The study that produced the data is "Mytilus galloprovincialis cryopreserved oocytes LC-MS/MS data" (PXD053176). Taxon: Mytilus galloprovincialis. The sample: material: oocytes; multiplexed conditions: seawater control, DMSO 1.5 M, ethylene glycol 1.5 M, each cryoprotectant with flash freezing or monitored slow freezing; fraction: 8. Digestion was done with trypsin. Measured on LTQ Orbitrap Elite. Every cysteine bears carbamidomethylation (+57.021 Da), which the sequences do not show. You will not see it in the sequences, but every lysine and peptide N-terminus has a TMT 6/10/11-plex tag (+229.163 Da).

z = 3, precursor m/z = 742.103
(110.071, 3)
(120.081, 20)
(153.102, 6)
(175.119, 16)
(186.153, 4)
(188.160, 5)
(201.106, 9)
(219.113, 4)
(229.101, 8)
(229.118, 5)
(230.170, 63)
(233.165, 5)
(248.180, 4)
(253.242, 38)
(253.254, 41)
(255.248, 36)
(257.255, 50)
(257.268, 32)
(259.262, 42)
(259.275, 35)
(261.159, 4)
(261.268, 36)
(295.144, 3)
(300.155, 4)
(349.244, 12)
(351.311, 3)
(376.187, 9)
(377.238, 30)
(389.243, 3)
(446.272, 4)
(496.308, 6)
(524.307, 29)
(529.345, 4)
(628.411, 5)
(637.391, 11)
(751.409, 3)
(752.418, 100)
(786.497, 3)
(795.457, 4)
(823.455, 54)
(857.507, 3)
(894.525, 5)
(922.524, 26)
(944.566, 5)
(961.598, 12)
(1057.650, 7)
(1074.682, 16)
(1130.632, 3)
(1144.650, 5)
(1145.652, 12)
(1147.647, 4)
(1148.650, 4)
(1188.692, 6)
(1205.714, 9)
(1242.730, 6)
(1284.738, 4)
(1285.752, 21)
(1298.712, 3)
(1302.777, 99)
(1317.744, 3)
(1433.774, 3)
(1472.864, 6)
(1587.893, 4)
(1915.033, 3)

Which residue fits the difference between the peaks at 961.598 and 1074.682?
The spacing of 113.084 matches leucine or isoleucine (L/I), whose residue mass is 113.084.

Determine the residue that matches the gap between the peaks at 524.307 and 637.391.
They sit 113.084 apart, and that matches leucine or isoleucine (L/I) (residue mass 113.084).

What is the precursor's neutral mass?
Using (m/z − 1.00728) × 3, the mass is 2223.287 Da.

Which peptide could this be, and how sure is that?
FFLDAVPMLGTKASLR
Estimated probability: 99%

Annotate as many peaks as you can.
120.08: Imm-F, 175.12: y1, 201.11: PM-28 internal, 229.10: PM internal, 229.12: LD internal, 230.17: whole tag, 233.17: FL-28 internal, 261.16: FL internal, 300.16: LDA internal, 349.24: a1, 376.19: FLD internal, 377.24: b1, 446.27: y4, 496.31: a2, 524.31: b2, 637.39: b3, 752.42: b4, 786.50: y5-17, 795.46: a5, 823.46: b5, 857.51: PMLGTK internal, 894.53: a6, 922.52: b6, 944.57: y7-17, 961.60: y7, 1057.65: y8-17, 1074.68: y8, 1188.69: y9-17, 1205.71: y9, 1285.75: y10-17, 1302.78: y10

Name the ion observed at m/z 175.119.
m/z 175.119 represents y1, namely the last residue (R), charge 1+.